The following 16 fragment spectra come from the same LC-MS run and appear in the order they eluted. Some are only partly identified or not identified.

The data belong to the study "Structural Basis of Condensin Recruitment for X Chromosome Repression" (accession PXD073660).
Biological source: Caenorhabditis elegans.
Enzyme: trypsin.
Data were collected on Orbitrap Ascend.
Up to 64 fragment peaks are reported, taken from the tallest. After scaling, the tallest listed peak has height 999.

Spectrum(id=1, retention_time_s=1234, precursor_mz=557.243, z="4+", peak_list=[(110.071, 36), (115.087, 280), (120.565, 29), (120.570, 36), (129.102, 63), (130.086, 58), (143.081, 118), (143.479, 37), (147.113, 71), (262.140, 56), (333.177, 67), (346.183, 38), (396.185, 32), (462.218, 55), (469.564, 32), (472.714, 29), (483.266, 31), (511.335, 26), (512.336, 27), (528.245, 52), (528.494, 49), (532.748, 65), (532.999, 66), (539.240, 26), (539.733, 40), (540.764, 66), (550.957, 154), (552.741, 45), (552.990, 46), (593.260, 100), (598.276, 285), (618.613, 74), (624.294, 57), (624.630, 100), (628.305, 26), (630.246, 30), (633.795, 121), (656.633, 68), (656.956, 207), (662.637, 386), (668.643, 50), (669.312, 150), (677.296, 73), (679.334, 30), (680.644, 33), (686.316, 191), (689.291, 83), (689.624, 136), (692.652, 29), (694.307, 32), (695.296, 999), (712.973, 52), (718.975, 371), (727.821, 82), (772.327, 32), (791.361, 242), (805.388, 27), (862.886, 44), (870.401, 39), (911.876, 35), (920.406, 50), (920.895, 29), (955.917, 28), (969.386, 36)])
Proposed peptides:
1) AADDRNETGRPAT[Phospho]PTMEADK: 85%
Ions assigned:
115.09  a2
129.10  y1-H2O
130.09  y1-NH3
143.08  b2
147.11  y1
262.14  y2
333.18  y3
396.19  y7^2
462.22  y4
532.75  precursor-H3PO4^4
533.00  precursor-H3PO4^4 M+1
552.74  precursor-H2O^4
552.99  precursor-NH3^4
593.26  y5
618.61  y16^3
628.31  y12-H3PO4^2
656.96  y17^3
669.31  b13-H3PO4^2
677.30  y12^2
694.31  y6
695.30  y18^3
718.98  y19^3
727.82  y13^2
772.33  b7
791.36  y7

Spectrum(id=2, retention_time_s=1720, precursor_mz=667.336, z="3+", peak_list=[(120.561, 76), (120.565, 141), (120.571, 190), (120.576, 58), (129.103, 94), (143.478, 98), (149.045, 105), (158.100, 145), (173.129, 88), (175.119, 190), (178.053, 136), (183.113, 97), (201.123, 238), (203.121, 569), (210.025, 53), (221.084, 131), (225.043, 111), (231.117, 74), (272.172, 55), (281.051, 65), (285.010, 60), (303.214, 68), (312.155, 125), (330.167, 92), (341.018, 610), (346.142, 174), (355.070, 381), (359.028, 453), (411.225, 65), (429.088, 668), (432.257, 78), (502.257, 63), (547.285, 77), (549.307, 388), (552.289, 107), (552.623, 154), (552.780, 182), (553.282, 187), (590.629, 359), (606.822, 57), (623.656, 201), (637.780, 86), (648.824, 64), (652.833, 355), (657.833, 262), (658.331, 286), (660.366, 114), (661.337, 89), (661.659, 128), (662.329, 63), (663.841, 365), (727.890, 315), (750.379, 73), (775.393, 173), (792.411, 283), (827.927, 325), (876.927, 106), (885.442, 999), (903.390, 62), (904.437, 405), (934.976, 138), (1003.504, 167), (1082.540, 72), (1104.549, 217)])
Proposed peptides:
1) MVDAEKNDANIRE[Methyl]EPVR: 30%
2) MVDAEKNDANIREE[Methyl]PVR: 30%
3) MVDAEKNDANIR[Methyl]EEPVR: 30%
Ions assigned (top candidate):
175.12  y1
203.12  a2
231.12  b2
346.14  b3
549.31  y9^2
552.29  y14^3
552.62  y14^3 M+1
590.63  y15^3
606.82  y10^2
623.66  y16^3
661.34  precursor-H2O^3
661.66  precursor-NH3^3
663.84  y11^2
727.89  y12^2
792.41  y13^2
827.93  y14^2
876.93  y15-NH3^2
885.44  y15^2
903.39  b8
904.44  b16-H2O^2
934.98  y16^2

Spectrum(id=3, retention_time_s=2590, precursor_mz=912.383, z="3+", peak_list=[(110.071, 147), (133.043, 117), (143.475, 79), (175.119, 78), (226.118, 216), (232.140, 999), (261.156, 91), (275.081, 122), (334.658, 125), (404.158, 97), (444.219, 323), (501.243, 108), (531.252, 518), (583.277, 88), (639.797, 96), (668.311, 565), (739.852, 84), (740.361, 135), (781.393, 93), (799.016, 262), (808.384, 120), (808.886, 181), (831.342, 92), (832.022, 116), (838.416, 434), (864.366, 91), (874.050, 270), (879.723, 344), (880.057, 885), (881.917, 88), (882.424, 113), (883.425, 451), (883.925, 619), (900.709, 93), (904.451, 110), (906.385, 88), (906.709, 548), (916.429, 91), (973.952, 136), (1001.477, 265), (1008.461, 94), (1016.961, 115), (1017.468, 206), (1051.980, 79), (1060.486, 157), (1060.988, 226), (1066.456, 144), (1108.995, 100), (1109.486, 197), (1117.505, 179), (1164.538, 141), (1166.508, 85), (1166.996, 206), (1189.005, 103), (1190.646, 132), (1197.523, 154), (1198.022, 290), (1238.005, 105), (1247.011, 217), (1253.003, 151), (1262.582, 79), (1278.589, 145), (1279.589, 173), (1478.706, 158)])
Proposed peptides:
1) GSVC[Carbamidomethyl]NSSNS[Phospho]FHSLNYYGIHSPDGR: 90%
2) GSVC[Carbamidomethyl]NSS[Phospho]NSFHSLNYYGIHSPDGR: 5%
Ions assigned (top candidate):
110.07  Imm-H
133.04  Imm-C(cam)
175.12  y1
226.12  b3-H2O
232.14  y2
275.08  int C[Carbamidomethyl]N
334.66  y6^2
404.16  b4
444.22  y4
501.24  y9^2
531.25  y5
639.80  y11^2
668.31  y6
739.85  y13^2
781.39  y7
808.38  y14^2
808.89  y14^2 M+1
831.34  y21^3
838.42  y8
864.37  y22^3
879.72  precursor-H3PO4^3
880.06  precursor-H3PO4^3 M+1
881.92  y15^2
882.42  y15^2 M+1
906.39  precursor-H2O^3
906.71  precursor-NH3^3
916.43  y16-H3PO4^2
1001.48  y9
1016.96  y18-H3PO4^2
1017.47  y18-H3PO4^2 M+1
1060.49  y19-H3PO4^2
1060.99  y19-H3PO4^2 M+1
1117.51  y20-H3PO4^2
1164.54  y10
1197.52  y21-H3PO4^2
1198.02  y21-H3PO4^2 M+1
1238.01  y21-NH3^2
1278.59  y11
1279.59  y11 M+1
1478.71  y13

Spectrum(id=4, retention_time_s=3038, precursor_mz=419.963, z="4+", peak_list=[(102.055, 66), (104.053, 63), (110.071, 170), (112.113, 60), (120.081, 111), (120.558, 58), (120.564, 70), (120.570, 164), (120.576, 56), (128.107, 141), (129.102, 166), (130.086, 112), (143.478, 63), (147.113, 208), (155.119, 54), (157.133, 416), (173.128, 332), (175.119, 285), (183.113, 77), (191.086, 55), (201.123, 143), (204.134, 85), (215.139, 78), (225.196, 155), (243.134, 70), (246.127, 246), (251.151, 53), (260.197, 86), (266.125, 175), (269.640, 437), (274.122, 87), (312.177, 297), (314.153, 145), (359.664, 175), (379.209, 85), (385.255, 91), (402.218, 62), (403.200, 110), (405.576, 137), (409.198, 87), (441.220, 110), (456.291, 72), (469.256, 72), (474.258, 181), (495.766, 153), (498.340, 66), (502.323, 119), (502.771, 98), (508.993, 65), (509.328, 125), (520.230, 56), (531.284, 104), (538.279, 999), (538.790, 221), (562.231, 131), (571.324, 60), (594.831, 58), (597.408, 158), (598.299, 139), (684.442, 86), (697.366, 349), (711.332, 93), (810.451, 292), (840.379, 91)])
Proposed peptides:
1) LSMIIEEVTVPEHR, carrying an aluminium ion in place of three protons (+23.958 Da) at an undetermined site: 90%
Ions assigned:
102.06  Imm-E
104.05  Imm-M
110.07  Imm-H
173.13  a2
175.12  y1
183.11  b2-H2O
201.12  b2
269.64  y4^2
312.18  y2
314.15  b3-H2O
441.22  y3
711.33  b6
840.38  b7

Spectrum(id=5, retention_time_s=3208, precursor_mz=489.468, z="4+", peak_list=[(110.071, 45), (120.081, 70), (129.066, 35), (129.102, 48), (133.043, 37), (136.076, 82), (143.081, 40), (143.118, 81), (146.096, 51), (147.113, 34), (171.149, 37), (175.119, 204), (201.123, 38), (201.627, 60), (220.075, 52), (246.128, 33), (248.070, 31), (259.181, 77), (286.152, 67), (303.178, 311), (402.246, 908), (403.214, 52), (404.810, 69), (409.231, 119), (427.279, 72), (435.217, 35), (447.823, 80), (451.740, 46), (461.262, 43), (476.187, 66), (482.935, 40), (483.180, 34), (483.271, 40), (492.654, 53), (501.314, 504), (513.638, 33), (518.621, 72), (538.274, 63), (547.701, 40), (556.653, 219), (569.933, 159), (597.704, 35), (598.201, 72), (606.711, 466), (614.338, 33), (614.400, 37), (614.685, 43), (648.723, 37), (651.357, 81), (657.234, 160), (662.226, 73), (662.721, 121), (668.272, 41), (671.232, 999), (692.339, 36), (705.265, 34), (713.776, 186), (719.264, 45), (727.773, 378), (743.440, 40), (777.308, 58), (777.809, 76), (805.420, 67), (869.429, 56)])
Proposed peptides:
1) C[Carbamidomethyl]SPFGMEHLDEIVVQR, carrying a calcium ion in place of two protons (+37.947 Da) at an undetermined site: 90%
Ions assigned:
110.07  Imm-H
120.08  Imm-F
133.04  a1
175.12  y1
201.63  y3^2
220.08  a2
248.07  b2
286.15  y2-NH3
303.18  y2
402.25  y3
492.65  b8^2
501.31  y4
569.93  y14^3
597.70  b10-H2O^2
606.71  b10^2
614.40  y5
662.23  b11-H2O^2
671.23  b11^2
727.77  b12^2
743.44  y6
777.31  b13^2
777.81  b13^2 M+1

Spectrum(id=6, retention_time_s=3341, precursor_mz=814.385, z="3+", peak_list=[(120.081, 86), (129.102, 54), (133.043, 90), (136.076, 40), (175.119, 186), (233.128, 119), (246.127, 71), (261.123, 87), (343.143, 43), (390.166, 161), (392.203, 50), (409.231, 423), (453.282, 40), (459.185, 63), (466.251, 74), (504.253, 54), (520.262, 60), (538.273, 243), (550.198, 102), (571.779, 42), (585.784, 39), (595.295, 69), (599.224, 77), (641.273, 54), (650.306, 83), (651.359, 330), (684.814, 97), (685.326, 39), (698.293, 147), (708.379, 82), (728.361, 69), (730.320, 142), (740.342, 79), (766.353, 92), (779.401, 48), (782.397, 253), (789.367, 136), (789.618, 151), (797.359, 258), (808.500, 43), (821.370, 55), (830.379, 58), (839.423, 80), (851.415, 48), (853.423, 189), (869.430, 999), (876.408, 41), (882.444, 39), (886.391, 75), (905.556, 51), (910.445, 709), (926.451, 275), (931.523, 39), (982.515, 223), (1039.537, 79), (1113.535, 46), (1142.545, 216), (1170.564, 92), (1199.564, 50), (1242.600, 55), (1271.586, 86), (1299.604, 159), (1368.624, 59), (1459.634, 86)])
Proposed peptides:
1) MTDGH[Carbamidomethyl]VVLPYEC[Carbamidomethyl]ISMIEPHR: 40%
2) MTD[Carbamidomethyl]GHVVLPYEC[Carbamidomethyl]ISMIEPHR: 15%
3) [Carbamidomethyl]-MTDGHVVLPYEC[Carbamidomethyl]ISMIEPHR: 10%
4) M[Carbamidomethyl]TDGHVVLPYEC[Carbamidomethyl]ISMIEPHR: 5%
Ions assigned (top candidate):
133.04  Imm-C(cam)
136.08  Imm-Y
175.12  y1
233.13  int PY-CO
261.12  int PY
390.17  int PYE
392.20  y3-NH3
409.23  y3
504.25  b9^2
520.26  y4-H2O
538.27  y4
550.20  int PYEC[Carbamidomethyl]
571.78  y9^2
585.78  b10^2
599.22  b5
650.31  b11^2
651.36  y5
698.29  b6
730.32  b12^2
766.35  y12^2
782.40  y6
797.36  b7
821.37  b14-H2O^2
830.38  b14^2
851.42  y7-H2O
869.43  y7
882.44  a8
910.45  b8
982.52  y8
1142.55  y9
1170.56  b10
1271.59  y10
1299.60  b11
1459.63  b12

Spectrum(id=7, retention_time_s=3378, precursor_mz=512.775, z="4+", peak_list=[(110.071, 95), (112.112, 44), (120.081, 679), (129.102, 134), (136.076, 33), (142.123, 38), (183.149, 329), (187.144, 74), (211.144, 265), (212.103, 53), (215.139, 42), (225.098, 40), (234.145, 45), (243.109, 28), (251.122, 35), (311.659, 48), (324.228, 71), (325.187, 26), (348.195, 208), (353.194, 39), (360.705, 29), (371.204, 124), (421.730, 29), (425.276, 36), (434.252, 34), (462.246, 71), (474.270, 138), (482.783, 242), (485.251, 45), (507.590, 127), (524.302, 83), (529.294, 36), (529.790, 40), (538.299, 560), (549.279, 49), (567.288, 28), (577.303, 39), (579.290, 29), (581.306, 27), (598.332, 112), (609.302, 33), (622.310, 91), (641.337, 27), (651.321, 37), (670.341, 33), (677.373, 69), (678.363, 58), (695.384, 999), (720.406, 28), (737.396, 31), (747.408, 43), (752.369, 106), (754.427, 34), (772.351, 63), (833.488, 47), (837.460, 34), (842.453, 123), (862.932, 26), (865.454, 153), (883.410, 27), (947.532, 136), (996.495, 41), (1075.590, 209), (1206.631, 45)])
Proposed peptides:
1) [Delta:H(2)C(2)]-LALTASHINQMFPNIHSK: 80%
Ions assigned:
110.07  Imm-H
112.11  a1
120.08  Imm-F
129.10  y1-H2O
183.15  a2
187.14  int LT-CO
211.14  b2
212.10  int PN
215.14  int LT
225.10  int SH
234.15  y2
243.11  int NQ
324.23  b3
325.19  int PNI
348.20  y6^2
353.19  y3-H2O
360.71  b7^2
371.20  y3
421.73  y7^2
425.28  b4
462.25  int PNIH
474.27  b9^2
529.29  b10-H2O^2
529.79  b10-NH3^2
538.30  b10^2
549.28  int PNIHS
581.31  y5-NH3
598.33  y5
677.37  y6-H2O
678.36  y6-NH3
695.38  y6
720.41  b7
833.49  b8
842.45  y7
862.93  y15^2
947.53  b9
1075.59  b10
1206.63  b11

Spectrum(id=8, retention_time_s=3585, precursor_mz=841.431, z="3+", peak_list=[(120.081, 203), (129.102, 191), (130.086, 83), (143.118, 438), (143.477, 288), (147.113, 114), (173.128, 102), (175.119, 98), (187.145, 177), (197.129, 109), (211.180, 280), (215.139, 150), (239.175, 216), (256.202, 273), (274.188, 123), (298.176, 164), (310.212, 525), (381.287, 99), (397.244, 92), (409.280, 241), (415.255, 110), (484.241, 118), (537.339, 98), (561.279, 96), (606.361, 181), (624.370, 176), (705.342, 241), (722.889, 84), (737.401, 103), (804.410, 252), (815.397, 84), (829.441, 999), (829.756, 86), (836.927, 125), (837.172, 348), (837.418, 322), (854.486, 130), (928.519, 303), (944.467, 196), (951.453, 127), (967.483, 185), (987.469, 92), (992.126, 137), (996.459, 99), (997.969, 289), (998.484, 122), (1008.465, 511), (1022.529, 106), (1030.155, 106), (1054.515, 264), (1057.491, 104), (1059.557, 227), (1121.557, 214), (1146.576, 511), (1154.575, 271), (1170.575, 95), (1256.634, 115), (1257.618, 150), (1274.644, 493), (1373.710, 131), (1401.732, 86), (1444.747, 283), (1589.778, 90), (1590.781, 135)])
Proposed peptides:
1) ITTVLNM[Dioxidation]KPEEILGM[Oxidation]VEEAAGTK: 40%
Ions assigned:
129.10  y1-H2O
130.09  y1-NH3
147.11  y1
187.15  a2
197.13  b2-H2O
215.14  b2
298.18  b3-H2O
397.24  b4-H2O
415.26  b4
484.24  int KPEE
561.28  y11^2
624.37  b6-H2O
705.34  y7
804.41  y8
944.47  y10-CH4SO
951.45  y9
997.97  y18^2
1008.47  y10
1054.52  y19^2
1121.56  y11
1154.58  y21^2
1401.73  b12
1589.78  y15
1590.78  y15 M+1

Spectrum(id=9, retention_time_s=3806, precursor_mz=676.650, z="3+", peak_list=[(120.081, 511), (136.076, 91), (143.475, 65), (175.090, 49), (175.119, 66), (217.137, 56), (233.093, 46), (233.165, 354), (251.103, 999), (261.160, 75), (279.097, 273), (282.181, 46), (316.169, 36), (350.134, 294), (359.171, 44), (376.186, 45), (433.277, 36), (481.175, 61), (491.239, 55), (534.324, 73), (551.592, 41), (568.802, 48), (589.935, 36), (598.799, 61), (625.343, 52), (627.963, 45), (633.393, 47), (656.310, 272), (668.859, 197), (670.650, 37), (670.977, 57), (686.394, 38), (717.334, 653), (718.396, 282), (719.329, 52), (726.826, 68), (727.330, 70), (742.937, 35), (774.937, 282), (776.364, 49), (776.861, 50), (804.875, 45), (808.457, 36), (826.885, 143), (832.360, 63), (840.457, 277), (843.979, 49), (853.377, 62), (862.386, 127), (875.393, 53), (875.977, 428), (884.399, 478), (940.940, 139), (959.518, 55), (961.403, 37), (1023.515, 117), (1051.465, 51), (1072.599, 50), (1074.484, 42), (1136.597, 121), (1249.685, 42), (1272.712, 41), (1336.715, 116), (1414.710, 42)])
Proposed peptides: no confident match

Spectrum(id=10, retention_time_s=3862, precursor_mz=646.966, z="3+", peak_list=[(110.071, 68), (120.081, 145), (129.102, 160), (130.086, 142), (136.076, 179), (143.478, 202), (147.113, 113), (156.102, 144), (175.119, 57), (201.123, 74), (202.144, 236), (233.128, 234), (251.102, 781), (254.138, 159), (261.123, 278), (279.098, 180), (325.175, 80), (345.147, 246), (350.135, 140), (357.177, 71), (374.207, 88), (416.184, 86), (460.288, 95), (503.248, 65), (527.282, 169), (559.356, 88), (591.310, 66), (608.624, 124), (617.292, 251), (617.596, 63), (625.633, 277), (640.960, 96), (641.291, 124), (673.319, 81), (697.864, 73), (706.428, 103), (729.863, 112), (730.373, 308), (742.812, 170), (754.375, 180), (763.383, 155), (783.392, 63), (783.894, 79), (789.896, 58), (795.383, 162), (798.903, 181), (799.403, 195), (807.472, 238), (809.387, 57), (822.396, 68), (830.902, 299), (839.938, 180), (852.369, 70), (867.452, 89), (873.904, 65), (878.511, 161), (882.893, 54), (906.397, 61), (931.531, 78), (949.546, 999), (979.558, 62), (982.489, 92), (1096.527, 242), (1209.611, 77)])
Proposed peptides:
1) DYAMIVSLLM[Oxidation]NEVTSAK + a calcium ion in place of two protons (+37.947 Da) (site open): 35%
Ions assigned:
129.10  y1-H2O
130.09  y1-NH3
136.08  Imm-Y
147.11  y1
201.12  y2-NH3
251.10  a2
279.10  b2
350.14  b3
608.62  y16^3
625.63  precursor-CH4SO^3
640.96  precursor-H2O^3
641.29  precursor-NH3^3
673.32  y12^2
697.86  y13-CH4SO^2
729.86  y13^2
763.38  y14-CH4SO^2
795.38  y14^2
798.90  y15-CH4SO^2
799.40  y15-CH4SO^2 M+1
822.40  y15-NH3^2
830.90  y15^2

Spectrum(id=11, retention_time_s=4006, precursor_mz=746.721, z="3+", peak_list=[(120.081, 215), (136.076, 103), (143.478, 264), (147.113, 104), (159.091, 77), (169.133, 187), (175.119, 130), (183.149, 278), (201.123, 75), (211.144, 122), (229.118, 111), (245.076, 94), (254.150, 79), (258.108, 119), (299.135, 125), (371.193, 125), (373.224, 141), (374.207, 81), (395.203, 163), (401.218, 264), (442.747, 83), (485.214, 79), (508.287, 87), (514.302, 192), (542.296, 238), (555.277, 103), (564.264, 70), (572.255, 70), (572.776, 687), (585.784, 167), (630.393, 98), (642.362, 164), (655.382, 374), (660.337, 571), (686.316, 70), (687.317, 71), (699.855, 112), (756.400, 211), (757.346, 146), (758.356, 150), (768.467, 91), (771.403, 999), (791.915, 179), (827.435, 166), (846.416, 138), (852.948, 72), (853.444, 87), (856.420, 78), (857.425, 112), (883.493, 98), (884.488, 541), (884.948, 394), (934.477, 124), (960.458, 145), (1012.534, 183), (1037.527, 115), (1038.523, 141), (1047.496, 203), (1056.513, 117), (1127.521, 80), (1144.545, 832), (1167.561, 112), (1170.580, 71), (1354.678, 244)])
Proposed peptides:
1) [Delta:H(2)C(2)]-GLGFLQEIPIPSNWPVDAMK: 85%
Ions assigned:
120.08  Imm-F
147.11  y1
159.09  Imm-W
169.13  a2
183.15  int IP-CO
211.14  int IP
254.15  b3
258.11  int QE
299.14  int PSN
371.19  int LQE
373.22  a4
401.22  b4
485.21  int PSNW
514.30  b5
564.26  y10-NH3^2
572.78  y10^2
642.36  b6
660.34  y6
771.40  b7
846.42  y7
884.49  b8
960.46  y8
1047.50  y9
1127.52  y10-NH3
1144.55  y10
1354.68  y12

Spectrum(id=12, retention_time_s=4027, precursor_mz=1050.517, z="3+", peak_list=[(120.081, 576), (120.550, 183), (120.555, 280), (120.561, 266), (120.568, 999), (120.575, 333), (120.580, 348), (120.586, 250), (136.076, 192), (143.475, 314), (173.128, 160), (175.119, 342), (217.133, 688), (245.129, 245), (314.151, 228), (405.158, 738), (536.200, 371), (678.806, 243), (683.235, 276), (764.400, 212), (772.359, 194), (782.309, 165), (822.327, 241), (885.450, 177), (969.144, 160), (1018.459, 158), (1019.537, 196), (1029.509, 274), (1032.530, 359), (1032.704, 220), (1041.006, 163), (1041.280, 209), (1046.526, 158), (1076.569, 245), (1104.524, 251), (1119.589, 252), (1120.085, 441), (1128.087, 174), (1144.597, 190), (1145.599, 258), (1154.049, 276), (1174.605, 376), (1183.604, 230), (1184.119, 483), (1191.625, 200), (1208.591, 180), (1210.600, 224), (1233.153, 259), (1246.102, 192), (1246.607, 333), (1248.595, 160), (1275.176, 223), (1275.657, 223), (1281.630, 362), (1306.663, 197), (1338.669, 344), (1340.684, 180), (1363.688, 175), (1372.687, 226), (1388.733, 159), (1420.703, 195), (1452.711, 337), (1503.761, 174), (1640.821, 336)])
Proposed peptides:
1) [Dimethyl]-AFC[Carbamidomethyl]MM[Oxidation]VQSLAINVHDLMLQDITHVYR: 25%
2) [Dimethyl]-AFC[Carbamidomethyl]M[Oxidation]MVQSLAINVHDLMLQDITHVYR: 15%
Ions assigned (top candidate):
120.08  Imm-F
136.08  Imm-Y
175.12  y1
885.45  y7-H2O
1019.54  y17^2
1119.59  y19^2
1120.09  y19^2 M+1
1144.60  y9
1145.60  y9 M+1
1174.61  y20-H2O^2
1183.60  y20^2
1233.15  y21^2
1275.66  y10
1306.66  y22^2
1363.69  y23-NH3^2
1388.73  y11
1503.76  y12
1640.82  y13

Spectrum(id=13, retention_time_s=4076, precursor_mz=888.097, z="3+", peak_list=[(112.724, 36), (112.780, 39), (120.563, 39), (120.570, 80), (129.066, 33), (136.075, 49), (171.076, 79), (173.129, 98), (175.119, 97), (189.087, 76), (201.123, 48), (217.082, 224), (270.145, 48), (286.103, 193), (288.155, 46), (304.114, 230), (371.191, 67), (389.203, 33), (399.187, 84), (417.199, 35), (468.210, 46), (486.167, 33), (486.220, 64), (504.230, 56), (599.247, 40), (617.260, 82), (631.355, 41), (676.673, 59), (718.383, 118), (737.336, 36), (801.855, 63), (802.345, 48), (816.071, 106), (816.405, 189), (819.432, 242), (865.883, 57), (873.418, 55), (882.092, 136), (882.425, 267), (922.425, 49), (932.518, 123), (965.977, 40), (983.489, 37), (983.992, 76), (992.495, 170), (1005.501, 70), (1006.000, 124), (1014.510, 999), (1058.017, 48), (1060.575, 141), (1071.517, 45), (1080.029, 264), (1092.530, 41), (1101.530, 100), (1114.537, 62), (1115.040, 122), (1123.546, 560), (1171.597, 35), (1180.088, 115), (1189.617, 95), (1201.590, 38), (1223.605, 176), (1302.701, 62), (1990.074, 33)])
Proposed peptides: unidentified

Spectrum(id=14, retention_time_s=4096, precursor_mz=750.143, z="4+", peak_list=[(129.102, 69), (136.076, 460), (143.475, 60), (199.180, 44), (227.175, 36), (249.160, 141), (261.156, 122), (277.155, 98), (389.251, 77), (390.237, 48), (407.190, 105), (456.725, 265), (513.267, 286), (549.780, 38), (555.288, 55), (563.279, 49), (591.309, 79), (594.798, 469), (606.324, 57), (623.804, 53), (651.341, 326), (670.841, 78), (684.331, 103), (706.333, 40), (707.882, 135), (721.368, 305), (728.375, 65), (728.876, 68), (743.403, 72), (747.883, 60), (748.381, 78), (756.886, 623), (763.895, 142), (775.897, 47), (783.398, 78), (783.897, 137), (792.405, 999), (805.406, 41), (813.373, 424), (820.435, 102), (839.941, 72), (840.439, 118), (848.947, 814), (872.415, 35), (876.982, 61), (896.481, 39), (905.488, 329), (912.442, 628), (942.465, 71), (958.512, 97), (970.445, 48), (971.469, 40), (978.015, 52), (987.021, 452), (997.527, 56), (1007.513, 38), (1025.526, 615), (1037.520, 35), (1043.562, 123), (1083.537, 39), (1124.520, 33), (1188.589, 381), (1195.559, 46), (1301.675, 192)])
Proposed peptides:
1) DRPSVEEVIYLLAATELVH[Carbamidomethyl]VDSDKNK: 35%
2) DRPSVEEVIYLLAATE[Carbamidomethyl]LVHVDSDKNK: 10%
Ions assigned (top candidate):
129.10  y1-H2O
136.08  Imm-Y
199.18  int LL-CO
227.18  int LL
249.16  int IY-CO
261.16  y2
277.16  int IY
389.25  y3
390.24  int IYL
407.19  b7^2
456.73  b8^2
513.27  b9^2
549.78  y9^2
555.29  b5
591.31  y5
594.80  b10^2
606.32  y10^2
651.34  b11^2
670.84  y11^2
684.33  b6
706.33  y6
707.88  b12^2
721.37  y12^2
743.40  b13^2
747.88  y13-H2O^2
748.38  y13-H2O^2 M+1
756.89  y13^2
783.40  y14-H2O^2
783.90  y14-NH3^2
792.41  y14^2
805.41  y7
813.37  b7
820.44  b15-H2O^2
839.94  y15-H2O^2
840.44  y15-NH3^2
848.95  y15^2
896.48  y16-H2O^2
905.49  y16^2
912.44  b8
978.02  y17-H2O^2
987.02  y17^2
997.53  a9
1007.51  b9-H2O
1025.53  b9
1043.56  y18^2
1188.59  b10
1301.68  b11

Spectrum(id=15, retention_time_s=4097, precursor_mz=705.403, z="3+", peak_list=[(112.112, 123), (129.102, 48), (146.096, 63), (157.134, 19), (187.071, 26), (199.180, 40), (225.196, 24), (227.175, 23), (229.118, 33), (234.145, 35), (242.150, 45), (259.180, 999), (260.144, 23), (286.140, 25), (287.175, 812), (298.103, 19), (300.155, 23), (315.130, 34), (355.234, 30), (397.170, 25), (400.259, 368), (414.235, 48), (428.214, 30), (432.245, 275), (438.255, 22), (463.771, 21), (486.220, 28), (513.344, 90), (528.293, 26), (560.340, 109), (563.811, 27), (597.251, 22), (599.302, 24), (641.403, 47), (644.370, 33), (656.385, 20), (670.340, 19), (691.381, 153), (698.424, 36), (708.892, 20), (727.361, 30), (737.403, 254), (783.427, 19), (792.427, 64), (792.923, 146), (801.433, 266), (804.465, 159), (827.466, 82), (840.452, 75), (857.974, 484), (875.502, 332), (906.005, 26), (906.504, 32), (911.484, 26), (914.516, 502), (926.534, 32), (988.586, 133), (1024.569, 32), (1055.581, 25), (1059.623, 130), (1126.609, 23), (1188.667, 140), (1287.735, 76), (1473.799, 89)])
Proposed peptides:
1) [Delta:H(2)C(2)]-FLILQGEVEAIALMKPTSK: 70%
Ions assigned:
129.10  y1-H2O
146.10  a1
187.07  int GE
199.18  int LI-CO
227.18  int LI
229.12  int EV
234.15  y2
242.15  int LQ
259.18  a2
260.14  int MK
286.14  int GEV
287.18  b2
300.16  int VEA
315.13  int QGE
355.23  int ILQ
400.26  b3
414.24  y4-H2O
428.21  int LQGE
432.25  y4
438.26  y8^2
513.34  b4
560.34  y5
641.40  b5
644.37  y12^2
691.38  y6
698.42  b6
708.89  y13^2
737.40  y14^2
792.43  y15-H2O^2
792.92  y15-NH3^2
801.43  y15^2
804.47  y7
827.47  b7
857.97  y16^2
875.50  y8
906.01  y17-NH3^2
906.50  y17-NH3^2 M+1
914.52  y17^2
926.53  b8
988.59  y9
1055.58  b9
1059.62  y10
1126.61  b10
1188.67  y11
1287.74  y12
1473.80  y14

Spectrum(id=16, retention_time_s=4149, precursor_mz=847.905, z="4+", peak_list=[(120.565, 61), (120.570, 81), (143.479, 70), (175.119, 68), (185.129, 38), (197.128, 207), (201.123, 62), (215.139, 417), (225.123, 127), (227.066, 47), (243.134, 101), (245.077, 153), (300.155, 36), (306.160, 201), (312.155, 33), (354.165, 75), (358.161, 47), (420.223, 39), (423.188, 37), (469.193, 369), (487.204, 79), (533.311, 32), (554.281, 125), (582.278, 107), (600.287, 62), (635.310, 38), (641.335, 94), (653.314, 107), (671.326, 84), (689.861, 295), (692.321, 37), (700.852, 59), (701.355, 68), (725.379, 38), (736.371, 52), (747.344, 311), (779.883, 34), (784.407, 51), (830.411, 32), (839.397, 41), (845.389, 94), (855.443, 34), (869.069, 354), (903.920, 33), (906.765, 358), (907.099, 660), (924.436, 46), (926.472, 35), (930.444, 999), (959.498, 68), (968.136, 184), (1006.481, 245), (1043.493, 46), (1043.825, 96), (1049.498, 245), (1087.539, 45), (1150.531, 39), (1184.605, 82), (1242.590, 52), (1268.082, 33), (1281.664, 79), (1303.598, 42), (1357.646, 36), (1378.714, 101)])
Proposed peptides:
1) ELEDIALAADEVAELMTSAPPPQLVGPSAEMR with a calcium ion in place of two protons (+37.947 Da) (unlocalised): 90%
Ions assigned:
175.12  y1
215.14  a2
225.12  b2-H2O
243.13  b2
300.16  int DIA
306.16  y2
354.17  b3-H2O
358.16  int LED
420.22  int PPPQ
469.19  b4-H2O
487.20  b4
533.31  int PPPQL
582.28  b5-H2O
600.29  b5
641.34  y12^2
653.31  b6-H2O
671.33  b6
689.86  y13^2
725.38  y14^2
747.34  y7
784.41  b7
855.44  b8
959.50  y9
1184.61  y11
1281.66  y12
1378.71  y13